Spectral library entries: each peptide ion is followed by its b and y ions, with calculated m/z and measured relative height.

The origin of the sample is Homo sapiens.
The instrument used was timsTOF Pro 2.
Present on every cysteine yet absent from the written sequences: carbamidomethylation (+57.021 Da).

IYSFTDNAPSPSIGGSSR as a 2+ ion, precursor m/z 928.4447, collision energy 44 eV
349.183|51 = y3+
364.187|27 = b3+
406.204|56 = y4+
463.226|68 = y5+
612.303|25 = b5+
663.342|54 = y7+
727.330|36 = b6+
760.395|73 = y8+
841.373|73 = b7+
912.410|44 = b8+
944.480|100 = y10+
1015.517|33 = y11+
1129.560|16 = y12+
1244.587|25 = y13+
1345.634|46 = y14+

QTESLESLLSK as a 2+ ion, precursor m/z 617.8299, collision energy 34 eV
234.145|30 = y2+
347.229|35 = y3+
359.156|31 = b3+
460.313|48 = y4+
547.345|68 = y5+
676.388|100 = y6+
688.315|18 = b6+
775.347|21 = b7+
789.472|32 = y7+
876.504|62 = y8+
1005.546|35 = y9+
1088.547|24 = b10+
1106.594|13 = y10+

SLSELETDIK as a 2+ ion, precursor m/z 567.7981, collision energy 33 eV
260.197|49 = y2+
288.155|7 = b3+
375.224|71 = y3+
476.271|76 = y4+
605.314|54 = y5+
718.398|100 = y6+
847.441|54 = y7+
934.473|75 = y8+
1047.557|53 = y9+

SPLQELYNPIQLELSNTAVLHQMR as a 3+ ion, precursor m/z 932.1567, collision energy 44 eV
286.142|100 = y4++
426.235|76 = b4+
434.218|41 = y3+
478.261|72 = y8++
535.282|71 = y9++
555.277|57 = b5+
571.277|65 = y4+
578.798|72 = y10++
668.361|44 = b6+
684.361|35 = y5+
756.404|45 = y13++
783.429|65 = y6+
820.433|82 = y14++
831.425|48 = b7+
854.466|30 = y7+
925.501|84 = y16++
945.468|30 = b8+
955.514|63 = y8+
982.523|71 = y17++
1042.520|11 = b9+
1064.054|48 = y18++
1069.557|33 = y9+
1120.596|87 = y19++
1155.604|24 = b10+
1156.589|56 = y10+
1185.118|67 = y20++
1249.147|35 = y21++
1269.673|41 = y11+
1511.800|37 = y13+

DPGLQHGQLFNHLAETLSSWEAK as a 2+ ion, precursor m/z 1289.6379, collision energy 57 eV
533.272|59 = y4+
620.304|45 = y5+
648.310|47 = b6+
921.468|62 = y8+
946.474|100 = b9+
1093.542|50 = b10+
1121.547|45 = y10+

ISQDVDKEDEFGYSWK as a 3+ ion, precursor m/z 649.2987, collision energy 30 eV
420.224|39 = y3+
543.277|69 = b5+
640.309|61 = y5+
702.309|100 = y11++
751.844|35 = y12++
787.377|56 = y6+
809.357|82 = y13++
873.386|63 = y14++
916.420|66 = y7+
916.902|89 = y15++
1159.511|49 = b10+
1288.584|24 = y10+

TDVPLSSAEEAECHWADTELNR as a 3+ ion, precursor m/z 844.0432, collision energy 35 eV
217.082|74 = b2+
316.150|34 = b3+
413.203|40 = b4+
526.287|60 = b5+
613.319|56 = b6+
632.336|55 = y5+
751.328|75 = y12++
771.388|31 = b8+
815.849|53 = y13++
818.400|26 = y7+
880.371|52 = y14++
900.431|28 = b9+
915.889|69 = y15++
959.405|56 = y16++
1002.921|57 = y17++
1004.480|52 = y8+
1029.474|39 = b10+
1059.463|62 = y18++
1107.990|100 = y19++
1141.538|28 = y9+
1215.037|48 = y21++

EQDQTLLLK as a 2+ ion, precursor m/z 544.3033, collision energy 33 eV
373.281|99 = y3+
486.365|70 = y4+
587.413|56 = y5+
715.471|100 = y6+
830.498|90 = y7+

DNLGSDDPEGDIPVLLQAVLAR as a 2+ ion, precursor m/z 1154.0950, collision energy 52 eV
343.161|86 = b3+
359.240|60 = y3+
400.183|41 = b4+
487.215|63 = b5+
529.346|62 = y5+
602.242|65 = b6+
657.404|60 = y6+
717.269|53 = b7+
770.488|44 = y7+
883.572|100 = y8+
943.364|32 = b9+
982.641|53 = y9+
1079.693|74 = y10+
1115.412|45 = b11+
1192.778|29 = y11+
1228.496|28 = b12+
1364.826|47 = y13+
1424.618|25 = b14+
1493.869|49 = y14+